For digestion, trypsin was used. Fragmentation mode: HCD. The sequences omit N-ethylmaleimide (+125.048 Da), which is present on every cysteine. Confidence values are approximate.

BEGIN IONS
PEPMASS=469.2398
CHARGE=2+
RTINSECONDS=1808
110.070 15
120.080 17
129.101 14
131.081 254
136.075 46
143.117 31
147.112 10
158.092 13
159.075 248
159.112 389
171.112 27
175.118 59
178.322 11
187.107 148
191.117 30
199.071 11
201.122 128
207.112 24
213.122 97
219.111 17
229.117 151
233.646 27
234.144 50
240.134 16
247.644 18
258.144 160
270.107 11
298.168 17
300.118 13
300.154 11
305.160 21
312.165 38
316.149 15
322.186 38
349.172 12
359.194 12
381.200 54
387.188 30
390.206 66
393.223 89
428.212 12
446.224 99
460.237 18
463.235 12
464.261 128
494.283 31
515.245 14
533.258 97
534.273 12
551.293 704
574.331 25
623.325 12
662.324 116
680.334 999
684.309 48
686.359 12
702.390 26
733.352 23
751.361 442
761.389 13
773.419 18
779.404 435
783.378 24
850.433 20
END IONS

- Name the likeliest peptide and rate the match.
  SAVESAAFR
ID confidence: 99%

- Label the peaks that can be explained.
  680.334,y6+
551.293,y5+
779.404,y7+
131.081,a2+
159.075,b2+
258.144,b3+
229.117,int(VE)
201.122,int(VE-CO)
464.261,y4+
662.324,y6-H2O+
393.223,y3+
390.206,y7++
175.118,y1+
381.200,y7-H2O++
322.186,y2+
143.117,int(AV-CO)
191.117,int(AF-CO)
387.188,b4+
171.112,int(AV)
305.160,y2-NH3+
850.433,y8+
460.237,p-H2O++
219.111,int(AF)
120.080,immonium F
240.134,b3-H2O+
316.149,int(VES)
158.092,y1-NH3+
761.389,y7-H2O+
534.273,y5-NH3+
359.194,a4+
300.154,int(AVE)

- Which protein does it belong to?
  RHTO0S10e03114g2_1 (RHTO0S_10e03114g, A0A061B506, Rhodotorula toruloides), residues 14 to 22 (other genes whose proteins hold it: 2).

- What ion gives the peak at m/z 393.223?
  m/z 393.223: y3+, the last 3 residues (AFR), charge 1+.